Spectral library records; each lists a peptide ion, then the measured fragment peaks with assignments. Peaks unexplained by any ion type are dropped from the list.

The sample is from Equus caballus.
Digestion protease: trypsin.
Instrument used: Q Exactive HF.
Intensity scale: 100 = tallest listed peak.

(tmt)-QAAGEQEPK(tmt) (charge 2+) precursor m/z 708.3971
230.170 (65) = intact tag
258.108 (3) = EQ internal
330.234 (22) = a1+
358.228 (42) = b1+
376.276 (12) = y1+
401.271 (8) = a2+
429.265 (29) = b2+
472.305 (3) = a3+
473.328 (100) = y2+
500.302 (19) = b3+
557.323 (10) = b4+
584.361 (4) = y3-H2O+
602.370 (9) = y3+
658.371 (9) = a5+
686.366 (19) = b5+
699.392 (7) = precursor-H2O++
699.886 (15) = precursor-NH3++
713.403 (5) = y4-NH3+
730.429 (9) = y4+
786.430 (7) = a6+
814.425 (20) = b6+
915.474 (12) = a7+
916.494 (16) = y6+
943.467 (33) = b7+
987.529 (10) = y7+
1058.567 (19) = y8+
ID confidence: 99%